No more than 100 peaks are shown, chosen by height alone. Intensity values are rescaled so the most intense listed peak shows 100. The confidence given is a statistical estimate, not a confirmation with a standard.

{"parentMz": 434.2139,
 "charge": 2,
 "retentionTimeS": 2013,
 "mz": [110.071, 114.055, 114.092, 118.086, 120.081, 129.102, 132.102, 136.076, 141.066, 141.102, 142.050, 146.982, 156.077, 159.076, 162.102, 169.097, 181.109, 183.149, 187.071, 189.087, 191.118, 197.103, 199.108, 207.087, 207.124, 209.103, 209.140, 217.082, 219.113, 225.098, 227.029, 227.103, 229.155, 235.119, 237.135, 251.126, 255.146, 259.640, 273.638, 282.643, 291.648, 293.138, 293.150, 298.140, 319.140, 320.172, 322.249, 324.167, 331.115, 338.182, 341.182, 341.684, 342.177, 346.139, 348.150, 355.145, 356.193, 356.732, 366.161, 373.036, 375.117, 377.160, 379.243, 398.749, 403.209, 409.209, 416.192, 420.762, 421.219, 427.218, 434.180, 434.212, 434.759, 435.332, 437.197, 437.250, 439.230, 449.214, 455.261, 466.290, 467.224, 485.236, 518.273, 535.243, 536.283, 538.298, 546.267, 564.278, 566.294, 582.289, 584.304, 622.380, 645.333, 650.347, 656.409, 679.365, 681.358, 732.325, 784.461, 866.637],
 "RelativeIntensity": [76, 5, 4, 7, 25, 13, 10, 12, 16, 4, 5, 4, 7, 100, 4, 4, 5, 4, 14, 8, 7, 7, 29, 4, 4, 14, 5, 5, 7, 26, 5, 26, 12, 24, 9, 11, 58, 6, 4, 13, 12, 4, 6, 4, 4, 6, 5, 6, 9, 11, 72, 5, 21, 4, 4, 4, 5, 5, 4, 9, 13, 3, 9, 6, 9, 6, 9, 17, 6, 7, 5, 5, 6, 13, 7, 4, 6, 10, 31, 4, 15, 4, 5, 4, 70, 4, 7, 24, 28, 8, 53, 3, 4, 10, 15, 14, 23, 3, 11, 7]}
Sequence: DAPELSHV
Confidence: very high, 99%
Theoretical neutral mass: 866.4134 Da
Error: -0.2 ppm
Cleavages seen: 6 of 7
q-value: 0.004
Protein: Phosphatidylinositol 4-kinase alpha (PI4KA, P42356)
Neutral mass: 866.413 Da
Assigned peaks: Imm-H at 110.071, y1 at 118.086, a2 at 159.076, b2 at 187.071, y2-H2O at 237.135, y2 at 255.146, internal APE at 298.140, internal LSH-H2O at 320.172, y3-H2O at 324.167, internal LSH at 338.182, y6(2+) at 341.182, y6(2+) isotope at 341.684, y3 at 342.177, internal PELS at 427.218, prec(2+) at 434.212, y4-H2O at 437.250, y4 at 455.261, internal ELSH at 467.224, internal PELSH at 564.278, y5-H2O at 566.294, y5 at 584.304, y6 at 681.358, b7-H2O at 732.325

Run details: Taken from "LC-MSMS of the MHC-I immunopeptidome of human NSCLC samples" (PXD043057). Species: Homo sapiens. Recorded for this sample: material: lung tumor tissue; clinical group: non-small cell lung carcinoma; extract: MHC class I immunoprecipitation (W6/32), eluted peptides. Undigested sample; no protease applied. The experiment used orbitrap as its mass spectrometer.